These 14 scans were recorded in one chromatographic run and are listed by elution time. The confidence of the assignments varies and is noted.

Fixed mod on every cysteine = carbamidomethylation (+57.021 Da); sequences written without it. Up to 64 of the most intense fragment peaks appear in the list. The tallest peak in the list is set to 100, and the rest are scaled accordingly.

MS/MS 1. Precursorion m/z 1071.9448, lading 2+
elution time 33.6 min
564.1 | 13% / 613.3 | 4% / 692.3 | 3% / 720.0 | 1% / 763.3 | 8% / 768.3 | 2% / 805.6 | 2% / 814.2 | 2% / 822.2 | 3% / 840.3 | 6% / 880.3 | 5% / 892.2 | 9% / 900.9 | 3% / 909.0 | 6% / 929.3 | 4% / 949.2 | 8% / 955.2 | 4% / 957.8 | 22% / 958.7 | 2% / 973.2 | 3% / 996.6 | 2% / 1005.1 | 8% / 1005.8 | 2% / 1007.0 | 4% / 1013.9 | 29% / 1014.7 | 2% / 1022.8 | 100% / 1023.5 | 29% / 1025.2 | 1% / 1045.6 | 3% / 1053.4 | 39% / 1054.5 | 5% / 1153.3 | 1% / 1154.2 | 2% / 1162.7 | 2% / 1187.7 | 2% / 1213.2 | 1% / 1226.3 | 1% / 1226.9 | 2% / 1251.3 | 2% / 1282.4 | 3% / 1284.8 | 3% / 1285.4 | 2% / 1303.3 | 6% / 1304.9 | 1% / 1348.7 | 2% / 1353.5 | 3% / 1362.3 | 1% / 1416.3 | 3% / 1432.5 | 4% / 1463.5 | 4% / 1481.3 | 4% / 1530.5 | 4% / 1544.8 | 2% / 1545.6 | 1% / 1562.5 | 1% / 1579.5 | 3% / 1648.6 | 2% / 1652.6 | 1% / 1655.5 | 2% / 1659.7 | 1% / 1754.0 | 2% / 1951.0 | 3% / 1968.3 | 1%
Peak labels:
564.1 y5
692.3 y6
763.3 y7
892.2 y8
1303.3 y11
1416.3 y12
1530.5 y13
929.3 y16 2+
957.8 y17 2+
613.3 b6
840.3 b8
1251.3 b11
1579.5 b14
1432.5 y13-H3PO4
880.3 y16-H3PO4 2+
822.2 b8-H2O
1153.3 b11-H3PO4
1282.4 b12-H3PO4
1353.5 b13-H3PO4
1648.6 b15-H2O
1655.5 b16-H3PO4
949.2 y17-H2O 2+ or y17-NH3 2+
1022.8 prec-H3PO4 2+
Putative peptide: LDGPTENIS[Phospho]EDEAQSSSQR
Estimated probability: 99%
Calculated mass: 2141.8750 Da
Backbone bonds with an ion: 9 of 18
Precursor neutral mass: 2141.875 Da

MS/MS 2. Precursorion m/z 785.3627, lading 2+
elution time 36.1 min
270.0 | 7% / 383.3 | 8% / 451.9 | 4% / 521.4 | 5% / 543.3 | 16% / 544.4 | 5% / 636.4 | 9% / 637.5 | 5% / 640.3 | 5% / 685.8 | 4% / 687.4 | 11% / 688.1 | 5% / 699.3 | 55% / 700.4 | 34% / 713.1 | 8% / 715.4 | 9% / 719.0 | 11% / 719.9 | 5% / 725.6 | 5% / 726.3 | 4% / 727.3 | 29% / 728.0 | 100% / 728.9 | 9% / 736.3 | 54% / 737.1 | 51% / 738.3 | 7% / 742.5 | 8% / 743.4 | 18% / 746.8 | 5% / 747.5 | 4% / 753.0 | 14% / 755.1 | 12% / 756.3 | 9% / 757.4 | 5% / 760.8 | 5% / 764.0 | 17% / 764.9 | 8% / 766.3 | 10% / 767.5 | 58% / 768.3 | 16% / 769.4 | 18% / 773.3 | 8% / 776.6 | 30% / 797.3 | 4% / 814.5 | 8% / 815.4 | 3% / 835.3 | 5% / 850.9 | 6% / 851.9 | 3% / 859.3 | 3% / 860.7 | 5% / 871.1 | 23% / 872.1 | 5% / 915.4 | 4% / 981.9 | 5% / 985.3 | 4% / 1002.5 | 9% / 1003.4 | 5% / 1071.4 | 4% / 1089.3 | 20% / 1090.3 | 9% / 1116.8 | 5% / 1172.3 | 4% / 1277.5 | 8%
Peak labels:
699.3 y6
814.5 y7
915.4 y8
1002.5 y9
1089.3 y10
871.1 b8
797.3 y7-NH3
985.3 y9-NH3
1071.4 y10-H2O
636.4 y12-H3PO4 2+
270.0 b3-H3PO4
383.3 b4-H3PO4
738.3 b7-H2O
773.3 b8-H3PO4
736.3 prec-H3PO4 2+
776.6 prec-H2O 2+
815.4 y7 iso1
872.1 b8 iso1
1003.4 y9 iso1
1090.3 y10 iso1
Putative peptide: ISS[Phospho]ISSTDPGQLER
Estimated probability: 75%
Close rivals: IS[Phospho]SISSTDPGQLER (prob. 15%)
Same sequence; the site is what is uncertain.
Precursor neutral mass: 1568.711 Da

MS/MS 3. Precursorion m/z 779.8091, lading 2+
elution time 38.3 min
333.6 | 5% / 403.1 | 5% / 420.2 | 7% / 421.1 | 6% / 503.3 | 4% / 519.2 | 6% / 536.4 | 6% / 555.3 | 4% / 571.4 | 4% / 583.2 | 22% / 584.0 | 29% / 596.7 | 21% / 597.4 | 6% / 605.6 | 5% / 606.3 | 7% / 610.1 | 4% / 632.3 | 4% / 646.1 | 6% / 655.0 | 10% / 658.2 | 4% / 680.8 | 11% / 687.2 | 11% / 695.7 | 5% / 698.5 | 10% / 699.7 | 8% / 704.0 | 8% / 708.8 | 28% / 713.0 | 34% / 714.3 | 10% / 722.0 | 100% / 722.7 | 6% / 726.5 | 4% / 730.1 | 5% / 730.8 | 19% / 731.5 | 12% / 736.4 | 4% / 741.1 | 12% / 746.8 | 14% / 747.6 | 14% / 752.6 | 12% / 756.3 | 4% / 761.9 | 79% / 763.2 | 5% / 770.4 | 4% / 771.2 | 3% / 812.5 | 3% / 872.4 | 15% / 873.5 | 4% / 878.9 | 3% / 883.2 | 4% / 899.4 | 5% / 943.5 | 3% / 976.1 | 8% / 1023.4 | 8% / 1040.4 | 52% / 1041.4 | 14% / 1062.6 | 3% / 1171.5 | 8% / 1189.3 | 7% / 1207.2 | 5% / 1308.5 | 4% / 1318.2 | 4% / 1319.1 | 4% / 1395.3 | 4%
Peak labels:
420.2 y3
583.2 y4
872.4 y7
1040.4 y9
1308.5 y11
655.0 y11 2+
698.5 y12 2+
687.2 b6
403.1 y3-NH3
1023.4 y9-NH3
1189.3 y10-H2O
555.3 y10-H3PO4 2+
421.1 b4-H3PO4
756.3 b7-H2O
730.8 prec-H3PO4 2+
873.5 y7 iso1
Putative peptide: YSTS[Phospho]PASSDYSWK
Estimated probability: 98%
Calculated mass: 1557.6025 Da
Backbone bonds with an ion: 6 of 12
Precursor neutral mass: 1557.604 Da

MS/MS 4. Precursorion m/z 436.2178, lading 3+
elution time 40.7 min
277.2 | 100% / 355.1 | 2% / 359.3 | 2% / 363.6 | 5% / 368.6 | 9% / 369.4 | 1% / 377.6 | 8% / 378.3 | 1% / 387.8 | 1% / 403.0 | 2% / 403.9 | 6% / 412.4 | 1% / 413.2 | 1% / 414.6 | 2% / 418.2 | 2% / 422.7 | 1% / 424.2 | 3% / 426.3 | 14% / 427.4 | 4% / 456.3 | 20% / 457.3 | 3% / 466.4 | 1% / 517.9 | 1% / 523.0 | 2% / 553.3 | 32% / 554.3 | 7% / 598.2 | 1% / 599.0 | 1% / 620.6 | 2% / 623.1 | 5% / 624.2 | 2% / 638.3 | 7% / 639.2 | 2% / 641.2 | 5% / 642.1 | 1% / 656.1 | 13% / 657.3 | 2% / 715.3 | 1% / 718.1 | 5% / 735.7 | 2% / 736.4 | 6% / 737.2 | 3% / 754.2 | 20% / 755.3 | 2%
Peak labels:
456.3 y4
553.3 y5
277.2 y5 2+
641.2 b6
754.2 b7
426.3 b8 2+
457.3 y4 iso1
642.1 b6 iso1
755.3 b7 iso1
Putative peptide: TSS[Phospho]PTSLPPLAR
Estimated probability: 60%
Close rivals: TS[Phospho]SPTSLPPLAR (prob. 25%); T[Phospho]SSPTSLPPLAR (prob. 10%)
Same sequence; the site is what is uncertain.
Precursor neutral mass: 1305.632 Da

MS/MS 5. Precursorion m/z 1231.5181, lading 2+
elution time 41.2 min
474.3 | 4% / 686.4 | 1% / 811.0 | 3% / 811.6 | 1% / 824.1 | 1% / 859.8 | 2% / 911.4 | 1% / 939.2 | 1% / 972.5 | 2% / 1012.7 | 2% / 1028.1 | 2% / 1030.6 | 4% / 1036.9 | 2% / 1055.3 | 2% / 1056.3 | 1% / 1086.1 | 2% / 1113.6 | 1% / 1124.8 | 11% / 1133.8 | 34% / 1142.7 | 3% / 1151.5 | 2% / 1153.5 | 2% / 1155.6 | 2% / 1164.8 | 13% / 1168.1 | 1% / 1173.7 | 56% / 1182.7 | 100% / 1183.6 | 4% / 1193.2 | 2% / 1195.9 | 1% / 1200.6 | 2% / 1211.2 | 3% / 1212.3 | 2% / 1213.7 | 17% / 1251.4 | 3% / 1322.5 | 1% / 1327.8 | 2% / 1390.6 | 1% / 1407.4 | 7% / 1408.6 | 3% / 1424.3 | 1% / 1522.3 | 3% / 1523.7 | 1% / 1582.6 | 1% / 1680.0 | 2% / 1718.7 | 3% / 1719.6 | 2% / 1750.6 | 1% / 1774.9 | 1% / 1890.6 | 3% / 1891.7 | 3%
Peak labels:
474.3 y4
1251.4 y11
1407.4 y12
1718.7 y15
859.8 y15 2+
1030.6 y18 2+
1055.3 b9
1211.2 b10
1750.6 b15
1153.5 y11-H3PO4
1523.7 y14-H3PO4
1193.2 b10-H2O
1890.6 b17-H3PO4
1182.7 prec-H3PO4 2+
1212.3 b10 iso1
1408.6 y12 iso1
1719.6 y15 iso1
1891.7 b17-H3PO4 iso1
Putative peptide: SWESSS[Phospho]PVDRPELEAAS[Phospho]PTTR
Estimated probability: 50%
Close rivals: SWES[Phospho]SSPVDRPELEAAS[Phospho]PTTR (prob. 25%); SWESS[Phospho]SPVDRPELEAAS[Phospho]PTTR (prob. 10%); S[Phospho]WESSSPVDRPELEAAS[Phospho]PTTR (prob. 10%)
Same sequence; the site is what is uncertain.
Precursor neutral mass: 2461.022 Da

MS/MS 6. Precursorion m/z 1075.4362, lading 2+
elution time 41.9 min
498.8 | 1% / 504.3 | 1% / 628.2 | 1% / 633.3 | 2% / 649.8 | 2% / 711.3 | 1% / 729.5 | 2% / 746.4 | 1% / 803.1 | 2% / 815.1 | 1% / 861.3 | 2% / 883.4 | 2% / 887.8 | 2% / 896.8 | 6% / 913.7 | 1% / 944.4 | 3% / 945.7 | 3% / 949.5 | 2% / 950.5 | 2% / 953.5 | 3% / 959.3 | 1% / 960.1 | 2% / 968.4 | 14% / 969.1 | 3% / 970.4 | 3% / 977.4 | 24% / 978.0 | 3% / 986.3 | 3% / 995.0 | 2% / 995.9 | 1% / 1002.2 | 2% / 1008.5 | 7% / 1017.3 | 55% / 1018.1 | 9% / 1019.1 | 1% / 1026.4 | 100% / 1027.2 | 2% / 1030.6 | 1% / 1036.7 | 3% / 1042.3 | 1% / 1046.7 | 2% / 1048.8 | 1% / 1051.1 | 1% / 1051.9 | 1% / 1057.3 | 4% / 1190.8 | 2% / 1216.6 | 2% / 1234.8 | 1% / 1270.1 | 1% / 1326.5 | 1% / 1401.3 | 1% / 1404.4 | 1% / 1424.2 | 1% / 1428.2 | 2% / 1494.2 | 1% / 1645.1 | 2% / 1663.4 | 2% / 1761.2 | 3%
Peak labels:
883.4 y7
970.4 y8
945.7 y16 2+
1326.5 y12-H3PO4
896.8 y16-H3PO4 2+
628.2 b7-H3PO4
1663.4 b16-H3PO4
1026.4 prec-H3PO4 2+
Putative peptide: GSDAVS[Phospho]ETSS[Phospho]VSHIEDLEK
Estimated probability: 35%
Close rivals: GSDAVS[Phospho]ETS[Phospho]SVSHIEDLEK (prob. 25%); GSDAVS[Phospho]ETSSVS[Phospho]HIEDLEK (prob. 10%); GSDAVS[Phospho]ET[Phospho]SSVSHIEDLEK (prob. 5%); another sequence or form (prob. 25%)
Same sequence; the site is what is uncertain.
Precursor neutral mass: 2148.858 Da

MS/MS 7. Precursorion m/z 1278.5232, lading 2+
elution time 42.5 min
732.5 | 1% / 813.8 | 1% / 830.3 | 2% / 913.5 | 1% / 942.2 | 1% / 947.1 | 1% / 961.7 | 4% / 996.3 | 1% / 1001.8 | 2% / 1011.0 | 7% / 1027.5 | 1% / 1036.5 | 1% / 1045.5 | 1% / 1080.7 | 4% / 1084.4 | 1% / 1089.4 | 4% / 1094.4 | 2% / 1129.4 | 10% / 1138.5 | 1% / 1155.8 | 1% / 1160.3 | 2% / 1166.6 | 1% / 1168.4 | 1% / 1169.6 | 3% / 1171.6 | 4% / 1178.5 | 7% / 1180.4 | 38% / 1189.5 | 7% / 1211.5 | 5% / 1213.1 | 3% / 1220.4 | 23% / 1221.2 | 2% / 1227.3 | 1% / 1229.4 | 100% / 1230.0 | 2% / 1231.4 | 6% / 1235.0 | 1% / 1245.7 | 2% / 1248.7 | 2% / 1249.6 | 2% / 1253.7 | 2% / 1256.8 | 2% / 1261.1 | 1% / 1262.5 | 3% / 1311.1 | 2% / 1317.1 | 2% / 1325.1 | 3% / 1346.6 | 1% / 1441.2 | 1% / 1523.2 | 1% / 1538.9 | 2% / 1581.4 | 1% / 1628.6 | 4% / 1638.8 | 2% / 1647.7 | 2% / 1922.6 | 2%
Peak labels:
1231.4 y11
1628.6 y15
1011.0 y19 2+
1094.4 y20 2+
1178.5 y22 2+
1325.1 b13
1922.6 y19-H3PO4
961.7 y19-H3PO4 2+
1129.4 y22-H3PO4 2+
1169.6 y22-H2O 2+
830.3 b9-H3PO4
1227.3 b13-H3PO4
1229.4 prec-H3PO4 2+
Putative peptide: ISPAS[Phospho]PAGS[Phospho]PNADFAAHEESLGDR
Estimated probability: 90%
Calculated mass: 2555.0367 Da
Backbone bonds with an ion: 5 of 23
Precursor neutral mass: 2555.032 Da

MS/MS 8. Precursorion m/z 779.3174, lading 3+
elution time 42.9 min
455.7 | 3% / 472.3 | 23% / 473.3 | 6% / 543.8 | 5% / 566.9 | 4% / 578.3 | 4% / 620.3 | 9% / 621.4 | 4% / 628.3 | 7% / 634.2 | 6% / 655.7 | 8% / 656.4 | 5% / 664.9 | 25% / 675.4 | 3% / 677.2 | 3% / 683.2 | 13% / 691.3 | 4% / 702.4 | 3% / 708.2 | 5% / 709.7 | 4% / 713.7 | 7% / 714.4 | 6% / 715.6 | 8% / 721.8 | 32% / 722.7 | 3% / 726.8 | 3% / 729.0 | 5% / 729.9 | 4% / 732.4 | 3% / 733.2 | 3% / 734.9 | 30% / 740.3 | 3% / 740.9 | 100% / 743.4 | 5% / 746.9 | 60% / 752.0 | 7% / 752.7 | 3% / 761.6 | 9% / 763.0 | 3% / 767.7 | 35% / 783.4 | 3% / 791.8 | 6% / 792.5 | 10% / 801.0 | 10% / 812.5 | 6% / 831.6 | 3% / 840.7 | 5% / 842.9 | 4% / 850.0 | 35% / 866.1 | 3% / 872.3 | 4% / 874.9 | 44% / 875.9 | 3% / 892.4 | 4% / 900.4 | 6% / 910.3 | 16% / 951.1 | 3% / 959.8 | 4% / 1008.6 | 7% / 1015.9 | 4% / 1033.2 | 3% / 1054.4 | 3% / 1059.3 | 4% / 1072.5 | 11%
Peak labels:
472.3 y4
910.3 y8
850.0 y15 2+
721.8 y19 3+
872.3 b7
628.3 y6-H3PO4
792.5 y14-H2O 2+
620.3 b5-H2O
664.9 b12-H3PO4 2+
1072.5 b19-H2O 2+
746.9 prec-H3PO4 3+
473.3 y4 iso1
621.4 b5-H2O iso1
Putative peptide: [Acetyl]-MFDTTPHSGRSS[Phospho]PSSS[Phospho]PSLR
Estimated probability: 45%
Close rivals: [Acetyl]-MFDTTPHS[Phospho]GRSSPSSS[Phospho]PSLR (prob. 20%); [Acetyl]-MFDTTPHSGRS[Phospho]SPSSS[Phospho]PSLR (prob. 15%); [Acetyl]-MFDTTPHSGRSS[Phospho]PSS[Phospho]SPSLR (prob. 5%); another sequence or form (prob. 15%)
Same sequence; the site is what is uncertain.
Precursor neutral mass: 2334.930 Da

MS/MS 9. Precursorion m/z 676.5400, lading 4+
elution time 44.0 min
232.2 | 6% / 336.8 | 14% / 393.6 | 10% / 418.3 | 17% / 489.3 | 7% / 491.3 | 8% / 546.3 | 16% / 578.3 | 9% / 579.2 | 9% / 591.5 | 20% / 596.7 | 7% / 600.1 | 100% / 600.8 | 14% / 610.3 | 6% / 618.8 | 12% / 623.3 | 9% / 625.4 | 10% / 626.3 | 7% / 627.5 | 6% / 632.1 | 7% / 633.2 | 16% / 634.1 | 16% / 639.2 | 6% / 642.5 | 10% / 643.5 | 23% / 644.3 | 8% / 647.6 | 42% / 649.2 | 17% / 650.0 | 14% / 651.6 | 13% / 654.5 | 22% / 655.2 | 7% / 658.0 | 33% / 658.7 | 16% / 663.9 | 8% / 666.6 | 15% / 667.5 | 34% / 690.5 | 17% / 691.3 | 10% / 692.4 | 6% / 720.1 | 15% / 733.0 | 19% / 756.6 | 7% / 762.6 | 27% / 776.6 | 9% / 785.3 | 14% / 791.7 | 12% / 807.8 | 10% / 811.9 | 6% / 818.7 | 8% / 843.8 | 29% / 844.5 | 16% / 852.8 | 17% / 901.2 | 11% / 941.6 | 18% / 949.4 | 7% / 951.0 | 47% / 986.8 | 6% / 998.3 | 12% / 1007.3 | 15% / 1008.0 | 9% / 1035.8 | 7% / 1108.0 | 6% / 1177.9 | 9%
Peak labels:
232.2 y2
418.3 y4
489.3 y5
546.3 y6
633.2 y7
690.5 y8
639.2 y13 2+
762.6 b13 2+
951.0 b16 2+
1035.8 b18 2+
1108.0 b20 2+
655.2 y14-H3PO4 2+
733.0 y15-H3PO4 2+
785.3 b8-H3PO4
600.1 b11-H3PO4 2+
843.8 b14-H2O 2+
986.8 b18-H3PO4 2+
852.8 b14 2+ or b15-H3PO4 2+
691.3 y8 iso1
Putative peptide: GPPDFS[Phospho]SDEEREPT[Phospho]PVLGSGASVGR
Estimated probability: 50%
Close rivals: GPPDFSS[Phospho]DEEREPT[Phospho]PVLGSGASVGR (prob. 45%); GPPDFS[Phospho]S[Phospho]DEEREPTPVLGSGASVGR (prob. 5%)
Same sequence; the site is what is uncertain.
Precursor neutral mass: 2702.131 Da

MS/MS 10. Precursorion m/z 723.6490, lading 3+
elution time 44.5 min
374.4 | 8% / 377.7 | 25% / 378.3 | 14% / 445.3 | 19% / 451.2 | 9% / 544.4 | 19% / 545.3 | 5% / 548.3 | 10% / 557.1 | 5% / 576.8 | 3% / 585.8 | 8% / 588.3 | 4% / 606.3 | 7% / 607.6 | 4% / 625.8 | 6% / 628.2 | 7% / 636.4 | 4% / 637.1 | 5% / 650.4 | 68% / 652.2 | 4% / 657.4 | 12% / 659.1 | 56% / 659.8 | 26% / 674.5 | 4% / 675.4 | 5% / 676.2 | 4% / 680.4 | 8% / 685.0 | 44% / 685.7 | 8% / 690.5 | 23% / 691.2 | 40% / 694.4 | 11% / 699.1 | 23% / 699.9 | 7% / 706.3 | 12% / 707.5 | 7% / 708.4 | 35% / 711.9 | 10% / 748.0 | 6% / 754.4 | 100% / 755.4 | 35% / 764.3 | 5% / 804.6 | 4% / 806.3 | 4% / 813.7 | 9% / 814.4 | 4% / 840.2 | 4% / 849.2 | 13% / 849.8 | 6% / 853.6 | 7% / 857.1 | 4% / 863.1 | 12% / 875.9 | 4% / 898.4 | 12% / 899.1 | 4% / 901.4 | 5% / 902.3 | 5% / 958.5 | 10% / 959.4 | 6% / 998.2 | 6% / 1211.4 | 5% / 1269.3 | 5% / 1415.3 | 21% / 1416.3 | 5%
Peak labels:
374.4 y3
445.3 y4
544.4 y5
657.4 y6
754.4 y7
377.7 y7 2+
901.4 y8
451.2 y8 2+
958.5 y9
685.0 y13 2+
857.1 y16 2+
1211.4 b11
606.3 b11 2+
1415.3 b13
708.4 b13 2+
863.1 b16 2+
898.4 b17 2+
998.2 b19 2+
557.1 b11-H3PO4 2+
585.8 b12-H3PO4 2+
659.1 b13-H3PO4 2+
764.3 b15-H3PO4 2+
813.7 b15 2+ or b16-H3PO4 2+
691.2 prec-H3PO4 3+
545.3 y5 iso1
755.4 y7 iso1
959.4 y9 iso1
1416.3 b13 iso1
Putative peptide: S[Phospho]DSSTSRTS[Phospho]AAGFPLVAAQR
Estimated probability: 20%
Close rivals: SDS[Phospho]STSRTS[Phospho]AAGFPLVAAQR (prob. 15%); S[Phospho]DSSTS[Phospho]RTSAAGFPLVAAQR (prob. 10%); S[Phospho]DSSTSRT[Phospho]SAAGFPLVAAQR (prob. 10%); another sequence or form (prob. 45%)
Same sequence; the site is what is uncertain.
Precursor neutral mass: 2167.925 Da

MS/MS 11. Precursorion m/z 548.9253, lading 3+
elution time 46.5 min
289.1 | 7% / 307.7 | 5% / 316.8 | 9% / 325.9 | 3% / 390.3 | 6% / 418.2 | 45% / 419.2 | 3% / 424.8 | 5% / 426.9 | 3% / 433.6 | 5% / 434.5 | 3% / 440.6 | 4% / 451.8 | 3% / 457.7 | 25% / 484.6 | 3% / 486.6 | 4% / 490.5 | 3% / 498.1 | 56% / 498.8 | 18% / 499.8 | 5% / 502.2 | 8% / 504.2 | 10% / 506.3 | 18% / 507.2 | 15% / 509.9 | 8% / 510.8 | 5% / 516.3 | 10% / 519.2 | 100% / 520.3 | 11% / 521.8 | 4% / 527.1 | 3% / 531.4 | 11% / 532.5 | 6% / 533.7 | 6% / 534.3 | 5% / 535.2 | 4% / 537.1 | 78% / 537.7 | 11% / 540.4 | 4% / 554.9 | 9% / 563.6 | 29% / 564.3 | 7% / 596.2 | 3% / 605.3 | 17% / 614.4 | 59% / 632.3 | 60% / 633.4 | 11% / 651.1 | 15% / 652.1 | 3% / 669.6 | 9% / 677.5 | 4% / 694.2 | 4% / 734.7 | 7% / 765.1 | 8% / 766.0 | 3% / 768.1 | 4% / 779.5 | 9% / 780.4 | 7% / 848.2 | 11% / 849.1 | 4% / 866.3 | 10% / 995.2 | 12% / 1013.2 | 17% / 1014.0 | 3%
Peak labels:
289.1 y2
418.2 y3
519.2 y4
632.3 y5
316.8 y5 2+
779.5 y6
325.9 b3
694.2 b7
866.3 b9
433.6 b9 2+
563.6 b11 2+
614.4 b12 2+
502.2 y4-NH3
504.2 b5-H2O
596.2 b7-H3PO4
848.2 b9-H2O
498.1 b10-H2O 2+
554.9 b11-H2O 2+
605.3 b6-H2O or b12-H2O 2+
516.3 prec-H3PO4 3+
419.2 y3 iso1
520.3 y4 iso1
633.4 y5 iso1
849.1 b9-H2O iso1
Putative peptide: ASS[Phospho]PVTAATFITENR
Estimated probability: 75%
Close rivals: AS[Phospho]SPVTAATFITENR (prob. 20%)
Same sequence; the site is what is uncertain.
Precursor neutral mass: 1643.754 Da

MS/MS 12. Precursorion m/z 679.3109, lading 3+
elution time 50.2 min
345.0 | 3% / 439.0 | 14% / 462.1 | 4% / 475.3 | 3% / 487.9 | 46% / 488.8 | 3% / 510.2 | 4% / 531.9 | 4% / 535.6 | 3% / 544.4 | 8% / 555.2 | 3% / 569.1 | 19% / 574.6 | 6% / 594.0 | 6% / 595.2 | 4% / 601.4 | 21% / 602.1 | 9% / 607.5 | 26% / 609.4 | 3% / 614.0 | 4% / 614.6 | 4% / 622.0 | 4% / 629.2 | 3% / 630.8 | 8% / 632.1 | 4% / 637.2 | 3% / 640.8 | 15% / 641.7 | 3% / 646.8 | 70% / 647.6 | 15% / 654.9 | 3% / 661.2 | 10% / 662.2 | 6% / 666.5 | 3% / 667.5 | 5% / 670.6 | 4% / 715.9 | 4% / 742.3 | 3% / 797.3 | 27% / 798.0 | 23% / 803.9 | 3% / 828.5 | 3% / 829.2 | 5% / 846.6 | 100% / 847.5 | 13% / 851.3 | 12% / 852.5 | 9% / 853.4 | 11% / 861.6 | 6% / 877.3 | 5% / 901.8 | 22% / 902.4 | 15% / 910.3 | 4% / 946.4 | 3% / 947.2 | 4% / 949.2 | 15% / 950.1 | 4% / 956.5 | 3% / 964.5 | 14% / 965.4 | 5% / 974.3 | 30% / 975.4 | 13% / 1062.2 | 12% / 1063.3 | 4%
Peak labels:
510.2 y4
877.3 y7
974.3 y8
487.9 y8 2+
544.4 y9 2+
798.0 y13 2+
846.6 y14 2+
910.3 y15 2+
607.5 y15 3+
345.0 b3
555.2 b5
949.2 b8
1062.2 b9
797.3 y14-H3PO4 2+
851.3 b8-H3PO4
964.5 b9-H3PO4
646.8 prec-H3PO4 3+
950.1 b8 iso1
965.4 b9-H3PO4 iso1
975.4 y8 iso1
1063.3 b9 iso1
Putative peptide: SEQPLS[Phospho]QVLPSLS[Phospho]PEHK
Estimated probability: 85%
Close rivals: SEQPLS[Phospho]QVLPS[Phospho]LSPEHK (prob. 10%)
Same sequence; the site is what is uncertain.
Calculated mass: 2034.9065 Da
Backbone bonds with an ion: 8 of 16
Precursor neutral mass: 2034.911 Da

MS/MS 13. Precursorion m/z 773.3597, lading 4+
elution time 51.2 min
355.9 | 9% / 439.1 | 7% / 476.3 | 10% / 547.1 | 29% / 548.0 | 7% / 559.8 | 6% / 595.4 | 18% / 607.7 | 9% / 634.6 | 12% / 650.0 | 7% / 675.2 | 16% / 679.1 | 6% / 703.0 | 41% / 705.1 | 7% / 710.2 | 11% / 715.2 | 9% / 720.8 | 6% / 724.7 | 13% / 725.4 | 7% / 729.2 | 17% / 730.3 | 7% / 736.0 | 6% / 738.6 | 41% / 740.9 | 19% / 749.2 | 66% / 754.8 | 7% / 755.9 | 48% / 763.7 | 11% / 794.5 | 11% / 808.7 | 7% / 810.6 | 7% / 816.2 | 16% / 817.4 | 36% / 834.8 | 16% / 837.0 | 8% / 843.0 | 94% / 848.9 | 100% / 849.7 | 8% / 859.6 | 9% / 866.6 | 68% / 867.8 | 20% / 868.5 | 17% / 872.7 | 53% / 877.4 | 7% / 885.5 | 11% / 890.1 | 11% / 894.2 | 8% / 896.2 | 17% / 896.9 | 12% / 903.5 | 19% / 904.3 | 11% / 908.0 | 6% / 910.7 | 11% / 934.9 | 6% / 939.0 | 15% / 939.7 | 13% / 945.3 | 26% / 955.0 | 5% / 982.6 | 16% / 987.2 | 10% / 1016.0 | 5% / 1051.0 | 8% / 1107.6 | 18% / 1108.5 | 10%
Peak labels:
439.1 y3
710.2 y6
355.9 y6 2+
877.4 y7
559.8 y9 2+
703.0 y12 2+
738.6 y13 2+
817.4 y15 2+
903.5 y17 2+
939.0 y18 2+
982.6 y19 2+
848.9 y25 3+
872.7 y26 3+
896.2 y27 3+
945.3 y28 3+
476.3 b5
547.1 b6
885.5 b10
679.1 b15 2+
987.2 b22 2+
1051.0 b23 2+
1107.6 b24 2+
755.9 b17-H2O 2+
595.4 y10 2+ or y5-H2O
749.2 prec-H3PO4 4+
548.0 b6 iso1
Putative peptide: AGEFAAPGALELSAATASASQAKLS[Phospho]PSSS[Phospho]PR
Estimated probability: 60%
Close rivals: AGEFAAPGALELSAATASASQAKLS[Phospho]PSS[Phospho]SPR (prob. 15%); AGEFAAPGALELSAATASASQAKLS[Phospho]PS[Phospho]SSPR (prob. 15%)
Same sequence; the site is what is uncertain.
Precursor neutral mass: 3089.410 Da

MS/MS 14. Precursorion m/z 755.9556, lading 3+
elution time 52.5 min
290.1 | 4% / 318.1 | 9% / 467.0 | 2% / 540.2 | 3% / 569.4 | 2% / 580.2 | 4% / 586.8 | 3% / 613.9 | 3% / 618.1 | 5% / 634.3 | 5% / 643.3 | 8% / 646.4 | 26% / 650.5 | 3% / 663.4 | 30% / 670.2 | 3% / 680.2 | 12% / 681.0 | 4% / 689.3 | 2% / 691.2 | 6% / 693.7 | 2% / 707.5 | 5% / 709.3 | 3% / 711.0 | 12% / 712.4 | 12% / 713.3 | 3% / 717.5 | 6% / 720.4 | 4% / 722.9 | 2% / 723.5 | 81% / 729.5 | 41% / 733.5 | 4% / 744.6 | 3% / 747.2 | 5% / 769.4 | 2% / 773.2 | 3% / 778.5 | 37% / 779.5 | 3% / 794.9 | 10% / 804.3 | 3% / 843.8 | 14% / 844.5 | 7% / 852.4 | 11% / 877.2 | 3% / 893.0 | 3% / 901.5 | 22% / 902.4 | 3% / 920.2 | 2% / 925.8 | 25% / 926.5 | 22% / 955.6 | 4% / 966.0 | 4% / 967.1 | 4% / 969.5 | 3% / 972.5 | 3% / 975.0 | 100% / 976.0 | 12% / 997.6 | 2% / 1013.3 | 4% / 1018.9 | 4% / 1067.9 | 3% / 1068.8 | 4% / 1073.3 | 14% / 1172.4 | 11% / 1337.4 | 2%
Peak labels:
778.5 y13 2+
843.8 y14 2+
901.5 y15 2+
975.0 y16 2+
1067.9 y17 2+
712.4 y17 3+
318.1 b2
580.2 b4
711.0 b5
794.9 y14-H3PO4 2+
852.4 y15-H3PO4 2+
925.8 y16-H3PO4 2+
1018.9 y17-H3PO4 2+
997.6 b17-H3PO4 2+
290.1 a2
680.2 b11-NH3 2+ or b11-H2O 2+
723.5 prec-H3PO4 3+
Putative peptide: MWFDMPSENTHVS[Phospho]GPS[Phospho]QR
Estimated probability: 35%
Close rivals: MWFDMPSENT[Phospho]HVSGPS[Phospho]QR (prob. 25%); MWFDMPSENT[Phospho]HVS[Phospho]GPSQR (prob. 15%); MWFDMPS[Phospho]ENTHVSGPS[Phospho]QR (prob. 5%); another sequence or form (prob. 20%)
Same sequence; the site is what is uncertain.
Precursor neutral mass: 2264.845 Da

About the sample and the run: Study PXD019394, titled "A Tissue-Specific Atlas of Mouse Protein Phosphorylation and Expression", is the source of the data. Taxon: Mus musculus. Sample conditions: run type: fraction series; material: testis; extract: phosphopeptides, SCX-IMAC enrichment; fraction: 4. The digest was prepared with trypsin. Fragment spectra were generated by CID and measured on LTQ Orbitrap. The fragment scans are low resolution (about ±0.5 m/z).